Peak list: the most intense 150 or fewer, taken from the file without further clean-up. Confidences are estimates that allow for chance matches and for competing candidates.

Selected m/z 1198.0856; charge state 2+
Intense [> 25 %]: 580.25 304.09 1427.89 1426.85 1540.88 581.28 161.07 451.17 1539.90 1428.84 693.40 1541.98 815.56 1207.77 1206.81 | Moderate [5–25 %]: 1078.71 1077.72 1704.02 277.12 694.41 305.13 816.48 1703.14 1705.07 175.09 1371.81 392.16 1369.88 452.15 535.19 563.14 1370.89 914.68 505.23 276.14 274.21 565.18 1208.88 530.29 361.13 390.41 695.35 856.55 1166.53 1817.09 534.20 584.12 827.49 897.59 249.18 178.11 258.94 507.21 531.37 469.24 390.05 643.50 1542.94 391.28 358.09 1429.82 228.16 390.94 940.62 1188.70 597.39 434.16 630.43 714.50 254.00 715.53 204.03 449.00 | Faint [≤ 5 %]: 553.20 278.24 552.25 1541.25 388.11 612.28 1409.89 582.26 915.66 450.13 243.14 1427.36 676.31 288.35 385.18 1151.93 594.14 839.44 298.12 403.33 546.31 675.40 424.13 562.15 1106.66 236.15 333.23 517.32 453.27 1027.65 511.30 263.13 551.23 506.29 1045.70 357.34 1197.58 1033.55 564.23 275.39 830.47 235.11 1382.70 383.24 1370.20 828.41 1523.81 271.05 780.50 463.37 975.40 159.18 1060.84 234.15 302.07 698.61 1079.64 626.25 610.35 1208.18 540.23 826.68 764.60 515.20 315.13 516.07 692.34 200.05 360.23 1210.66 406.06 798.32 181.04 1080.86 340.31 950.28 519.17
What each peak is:
175.09  y1 +R
288.35  y2 +L
530.29  y4 +QN
643.50  y5 +L
714.50  y6 +A
815.56  y7 +T
914.68  y8 +V
1077.72  y9 +Y
1206.81  y10 +E
1369.88  y11 +Y
1426.85  y12 +G
1539.90  y13 +L
1703.14  y14 +Y
304.09  b2 +(+57.02)-MD
451.17  b3 +F
580.25  b4 +E
693.40  b5 +L
856.55  b6 +Y
897.59  y8-NH3
1188.70  y10-H2O
675.40  b5-H2O
161.07  a1
276.14  a2
552.25  a4
452.15  b3 isotope
581.28  b4 isotope
694.41  b5 isotope
816.48  y7 isotope
915.66  y8 isotope
Top candidate: (+57.02)-MDFELYLGYEYVTALQNLR
Reliability: low
Other candidates: MD(+57.02)FELYLGYEYVTALQNLR (very low); M(+57.02)DFELYLGYEYVTALQNLR (very low)
Localization is not certain.
Observed mass: 2394.157 Da

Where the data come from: Digestion was done with trypsin. These are HCD spectra. Fragment m/z values are accurate only to about 0.5.